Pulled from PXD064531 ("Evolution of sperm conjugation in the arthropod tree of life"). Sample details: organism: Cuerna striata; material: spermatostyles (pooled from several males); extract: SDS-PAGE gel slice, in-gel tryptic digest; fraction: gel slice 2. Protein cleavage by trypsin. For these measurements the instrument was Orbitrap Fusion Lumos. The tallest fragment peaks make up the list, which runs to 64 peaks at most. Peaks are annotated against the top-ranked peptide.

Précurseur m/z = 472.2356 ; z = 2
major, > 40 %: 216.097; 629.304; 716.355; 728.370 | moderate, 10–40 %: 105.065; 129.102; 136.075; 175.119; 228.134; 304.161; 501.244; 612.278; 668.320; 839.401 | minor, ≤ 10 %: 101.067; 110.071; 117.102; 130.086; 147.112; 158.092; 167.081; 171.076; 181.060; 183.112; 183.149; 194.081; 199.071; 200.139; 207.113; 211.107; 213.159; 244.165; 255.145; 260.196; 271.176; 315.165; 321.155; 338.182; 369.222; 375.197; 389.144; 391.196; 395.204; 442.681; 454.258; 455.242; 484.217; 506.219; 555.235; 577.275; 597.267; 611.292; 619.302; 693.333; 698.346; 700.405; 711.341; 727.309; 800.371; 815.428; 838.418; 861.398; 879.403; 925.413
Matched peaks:
175.119 → y1 +R
338.182 → y2 +Y
501.244 → y3 +Y
629.304 → y4 +Q
728.370 → y5 +V
216.097 → b2 +SQ
315.165 → b3 +V
158.092 → y1-NH3
321.155 → y2-NH3
484.217 → y3-NH3
611.292 → y4-H2O
612.278 → y4-NH3
711.341 → y5-NH3
839.401 → y6-NH3
199.071 → b2-NH3
200.139 → int(QV-CO)
228.134 → int(QV)
391.196 → int(VQY)
136.075 → imm Y
Ranking: {"SQVQYYR": "confident, 99%"}
Mods: none
Precursor error: +0.8 ppm
Share of listed intensity explained: 53%
Measured neutral mass: 942.457 Da
Residues the ladder does not order: S1-Q2